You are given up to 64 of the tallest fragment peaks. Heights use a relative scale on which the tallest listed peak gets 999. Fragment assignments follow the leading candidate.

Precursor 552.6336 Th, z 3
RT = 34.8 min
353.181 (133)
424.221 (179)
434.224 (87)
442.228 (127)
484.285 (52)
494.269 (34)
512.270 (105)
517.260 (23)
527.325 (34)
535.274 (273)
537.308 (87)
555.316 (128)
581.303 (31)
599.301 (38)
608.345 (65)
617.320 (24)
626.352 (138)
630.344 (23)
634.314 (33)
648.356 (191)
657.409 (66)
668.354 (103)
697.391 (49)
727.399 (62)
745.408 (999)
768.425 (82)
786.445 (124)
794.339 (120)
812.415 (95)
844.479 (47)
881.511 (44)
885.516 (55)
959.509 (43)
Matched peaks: y4 at 434.224 | y5 +T at 535.274 | y6 +L at 648.356 | y7 +P at 745.408 | y8 +V at 844.479 | y9 +D at 959.509 | b4 at 442.228 | b5 +L at 555.316 | b6 +A at 626.352 | b7 +A at 697.391 | b8 +D at 812.415 | y5-H2O at 517.260 | y6-H2O at 630.344 | y7-H2O at 727.399 | b3-H2O at 353.181 | b4-H2O at 424.221 | b5-H2O at 537.308 | b6-H2O at 608.345 | int PLTAE at 512.270 | int PLTAES at 599.301
First choice: EQLALAADVPLTAESK (confidence 99%)
PTMs: none; Protein: Acyl carrier protein 4, chloroplastic (ACP4, Q9SW21); Residues the ladder does not order: E1-A4, A13-K16
Probably mixed in: HVVFGQVVEGLNVVR, charge 3, m/z 551.32; its peaks: y6 at 657.409 | b6 at 668.354 | y7 at 786.445 | y8 at 885.516

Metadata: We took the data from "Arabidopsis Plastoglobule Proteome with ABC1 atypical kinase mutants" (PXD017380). The analysed material came from Arabidopsis thaliana. The study asks how loss of ABC1 atypical kinases changes the protein composition of chloroplast plastoglobules and thylakoids in Arabidopsis. Wild type and null mutants abc1k1, abc1k3 and abc1k6 were grown on soil, and plastoglobule and thylakoid proteins were separated on two gels (biological replicates). Each lane was cut into gel slices and analysed by label-free LC-MS/MS. Proteins were cut into peptides with trypsin. Recorded on Q Exactive.